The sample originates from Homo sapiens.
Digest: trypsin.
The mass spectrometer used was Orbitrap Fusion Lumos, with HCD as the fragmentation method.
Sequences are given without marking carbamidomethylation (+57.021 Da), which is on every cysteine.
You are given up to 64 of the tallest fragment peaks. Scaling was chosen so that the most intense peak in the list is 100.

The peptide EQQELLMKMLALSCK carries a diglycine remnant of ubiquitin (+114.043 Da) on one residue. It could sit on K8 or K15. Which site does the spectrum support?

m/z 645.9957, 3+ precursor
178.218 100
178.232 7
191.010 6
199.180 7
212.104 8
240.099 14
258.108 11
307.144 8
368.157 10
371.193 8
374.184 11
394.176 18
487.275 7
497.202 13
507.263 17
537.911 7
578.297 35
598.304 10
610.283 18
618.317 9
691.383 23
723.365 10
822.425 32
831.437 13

The ion evidence from y5 at 578.297, y6 at 691.383 and y7 at 822.425 matches a modified K8 and not a modification on K15. EQQELLMK(+114.04)MLALSCK, with K8 as the site.

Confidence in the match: 99%
Interpreted peaks:
ion	m/z
y2	307.144
y3	394.176
y4	507.263
y5	578.297
y6	691.383
y7	822.425
y9(2+)	598.304
b2	258.108
b2-H2O	240.099
b3-H2O	368.157
b4-H2O	497.202
b5-H2O	610.283
b6-H2O	723.365
internal-QEL	371.193
internal-MK(+114.04)	374.184